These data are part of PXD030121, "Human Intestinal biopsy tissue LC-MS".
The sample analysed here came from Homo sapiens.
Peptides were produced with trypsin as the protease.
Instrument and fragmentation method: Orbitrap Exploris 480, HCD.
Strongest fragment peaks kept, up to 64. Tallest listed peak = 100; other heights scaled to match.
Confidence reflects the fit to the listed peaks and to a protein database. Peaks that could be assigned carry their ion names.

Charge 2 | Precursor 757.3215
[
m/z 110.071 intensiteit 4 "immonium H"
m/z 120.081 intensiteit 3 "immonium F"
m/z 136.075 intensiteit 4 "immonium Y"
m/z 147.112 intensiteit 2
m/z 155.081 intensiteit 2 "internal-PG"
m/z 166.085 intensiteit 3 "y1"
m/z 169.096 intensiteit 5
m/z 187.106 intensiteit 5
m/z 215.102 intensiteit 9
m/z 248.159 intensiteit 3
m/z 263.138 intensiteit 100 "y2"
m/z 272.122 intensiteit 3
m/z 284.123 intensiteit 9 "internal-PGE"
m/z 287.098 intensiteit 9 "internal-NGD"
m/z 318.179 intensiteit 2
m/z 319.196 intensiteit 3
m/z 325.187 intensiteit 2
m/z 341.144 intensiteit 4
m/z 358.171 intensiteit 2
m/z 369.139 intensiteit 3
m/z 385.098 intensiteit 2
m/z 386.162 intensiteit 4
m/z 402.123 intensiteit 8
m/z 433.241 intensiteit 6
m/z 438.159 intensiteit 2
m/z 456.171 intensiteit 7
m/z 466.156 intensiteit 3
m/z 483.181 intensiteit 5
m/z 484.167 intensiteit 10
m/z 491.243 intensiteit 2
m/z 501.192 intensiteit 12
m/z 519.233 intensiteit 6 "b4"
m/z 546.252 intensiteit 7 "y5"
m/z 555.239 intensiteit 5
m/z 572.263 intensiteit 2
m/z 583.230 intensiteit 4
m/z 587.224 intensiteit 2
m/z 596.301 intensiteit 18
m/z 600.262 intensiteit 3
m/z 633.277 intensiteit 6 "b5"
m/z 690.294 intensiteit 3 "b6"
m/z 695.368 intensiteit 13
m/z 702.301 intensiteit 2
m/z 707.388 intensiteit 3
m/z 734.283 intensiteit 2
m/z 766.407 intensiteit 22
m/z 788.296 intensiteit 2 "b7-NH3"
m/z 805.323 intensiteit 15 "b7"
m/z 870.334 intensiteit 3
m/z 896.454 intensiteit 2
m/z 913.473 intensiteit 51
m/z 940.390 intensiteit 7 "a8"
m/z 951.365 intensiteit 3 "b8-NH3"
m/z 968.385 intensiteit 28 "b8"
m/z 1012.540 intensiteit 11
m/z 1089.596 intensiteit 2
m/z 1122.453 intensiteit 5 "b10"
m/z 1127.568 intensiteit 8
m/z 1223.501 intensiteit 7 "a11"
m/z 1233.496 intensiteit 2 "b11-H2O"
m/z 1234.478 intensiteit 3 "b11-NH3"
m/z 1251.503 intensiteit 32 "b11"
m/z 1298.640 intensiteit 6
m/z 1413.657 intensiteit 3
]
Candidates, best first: {"AYFHNGDYPGEPF": "99%"}
Formula: C72H88N16O21
Monoisotopic mass: 1512.6310 Da
Precursor mass error: -1.7 ppm
Explained intensity: 49%
Source protein: Receptor-type tyrosine-protein phosphatase C (PTPRC, P08575)
Protein's organism: Homo sapiens
Order not shown by the fragments: A1-H4, P9-G10